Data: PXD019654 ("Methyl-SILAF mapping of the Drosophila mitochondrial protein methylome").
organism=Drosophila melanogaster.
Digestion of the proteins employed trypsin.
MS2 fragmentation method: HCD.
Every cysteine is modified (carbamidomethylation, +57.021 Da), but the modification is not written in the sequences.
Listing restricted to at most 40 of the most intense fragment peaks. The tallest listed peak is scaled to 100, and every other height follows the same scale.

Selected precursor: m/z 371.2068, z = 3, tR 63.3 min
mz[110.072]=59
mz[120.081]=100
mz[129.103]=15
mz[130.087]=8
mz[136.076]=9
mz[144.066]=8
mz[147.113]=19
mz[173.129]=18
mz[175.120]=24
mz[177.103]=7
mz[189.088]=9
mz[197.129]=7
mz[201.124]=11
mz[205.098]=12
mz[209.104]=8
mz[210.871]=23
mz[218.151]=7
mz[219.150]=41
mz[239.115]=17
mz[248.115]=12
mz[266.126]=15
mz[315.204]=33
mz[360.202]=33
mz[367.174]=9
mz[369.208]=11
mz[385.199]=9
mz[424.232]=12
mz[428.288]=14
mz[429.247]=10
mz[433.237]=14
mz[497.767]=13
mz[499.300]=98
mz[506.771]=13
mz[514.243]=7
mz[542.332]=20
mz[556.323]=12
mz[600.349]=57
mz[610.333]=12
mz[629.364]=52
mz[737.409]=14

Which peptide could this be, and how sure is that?
VFGAHTPQVR
How sure: firm

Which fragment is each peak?
110.072,imm. H
120.081,imm. F
175.120,y1
177.103,int. FG-CO
205.098,int. FG
209.104,int. AH
219.150,a2
239.115,int. HT
266.126,int. GAH
360.202,y6-H2O++
367.174,int. GAHT
369.208,y6++
424.232,y8-H2O++
433.237,y8++
497.767,y9-H2O++
499.300,y4
506.771,y9++
600.349,y5
737.409,y6